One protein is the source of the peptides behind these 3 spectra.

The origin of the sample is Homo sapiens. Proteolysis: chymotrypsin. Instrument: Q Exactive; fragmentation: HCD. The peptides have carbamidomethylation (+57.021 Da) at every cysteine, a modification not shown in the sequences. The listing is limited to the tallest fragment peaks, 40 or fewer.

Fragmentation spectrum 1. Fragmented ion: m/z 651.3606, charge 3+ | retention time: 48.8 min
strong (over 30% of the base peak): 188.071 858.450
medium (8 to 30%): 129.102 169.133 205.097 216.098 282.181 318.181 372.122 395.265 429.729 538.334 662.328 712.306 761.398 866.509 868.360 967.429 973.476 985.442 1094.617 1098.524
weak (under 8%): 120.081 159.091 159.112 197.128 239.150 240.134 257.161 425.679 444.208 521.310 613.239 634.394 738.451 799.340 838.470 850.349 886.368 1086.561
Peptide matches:
1) KQPAIISQLDPVNERML	near certain
Interpreted peaks:
y5 662.328
y6 761.398
y7 858.450
y7^2 429.729
y8 973.476
y9 1086.561
b2 257.161
b5 538.334
b7 738.451
b8 866.509
b10 1094.617
b2-H2O 239.150
b2-NH3 240.134
b2-H2O^2 120.081
b5-NH3 521.310
b6-NH3 634.394
internal PV-CO 169.133
internal PV 197.128
internal SQ 216.098
internal PAI 282.181
internal PAII 395.265
internal SQLD 444.208

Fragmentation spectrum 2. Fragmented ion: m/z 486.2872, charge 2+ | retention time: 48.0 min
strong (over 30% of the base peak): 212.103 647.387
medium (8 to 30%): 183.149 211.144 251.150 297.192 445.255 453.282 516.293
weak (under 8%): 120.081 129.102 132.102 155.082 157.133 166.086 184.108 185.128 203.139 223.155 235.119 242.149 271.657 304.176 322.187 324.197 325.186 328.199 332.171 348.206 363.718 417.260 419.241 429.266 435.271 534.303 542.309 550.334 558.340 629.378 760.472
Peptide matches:
1) GGPLPPHLAL	near certain
Interpreted peaks:
y1 132.102
y2 203.139
y4 453.282
y5 550.334
y6 647.387
y6^2 324.197
y7 760.472
y8^2 429.266
b3 212.103
b4 325.186
y2-H2O 185.128
y4-H2O 435.271
a3 184.108
a4 297.192
internal GP 155.082
internal PL-CO 183.149
internal PL 211.144
internal HL-CO 223.155
internal PH 235.119
internal HL 251.150
internal HLA 322.187
internal PPH 332.171
internal PHL 348.206
internal PHLA 419.241
internal LPPH 445.255
internal PPHLA 516.293
internal PLPPH 542.309

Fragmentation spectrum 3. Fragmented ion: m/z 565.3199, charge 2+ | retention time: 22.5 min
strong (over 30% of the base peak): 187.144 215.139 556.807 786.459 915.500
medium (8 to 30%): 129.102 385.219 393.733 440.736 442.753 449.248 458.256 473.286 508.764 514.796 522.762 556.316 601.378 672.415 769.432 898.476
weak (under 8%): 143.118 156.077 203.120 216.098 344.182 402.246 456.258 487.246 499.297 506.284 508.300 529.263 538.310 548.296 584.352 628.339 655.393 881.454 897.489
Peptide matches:
1) TLENAKARLN	near certain
Interpreted peaks:
y3 402.246
y4 473.286
y5 601.378
y6 672.415
y7 786.459
y7^2 393.733
y8 915.500
y8^2 458.256
y9^2 514.796
b2 215.139
b3 344.182
b5 529.263
b8^2 442.753
b9^2 499.297
y3-NH3 385.219
y4-NH3 456.258
y5-NH3 584.352
y6-NH3 655.393
y7-NH3 769.432
y8-H2O 897.489
y8-NH3 898.476
y8-H2O^2 449.248
y9-NH3^2 506.284
a2 187.144
p-H2O^2 556.316
p-NH3^2 556.807

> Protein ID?
ATP-dependent RNA helicase A (DHX9, Q08211).

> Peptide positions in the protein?
GGPLPPHLAL (110-119), TLENAKARLN (177-186), KQPAIISQLDPVNERML (1116-1132).

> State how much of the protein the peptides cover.
Coverage: 37 of 1270 residues, 3%.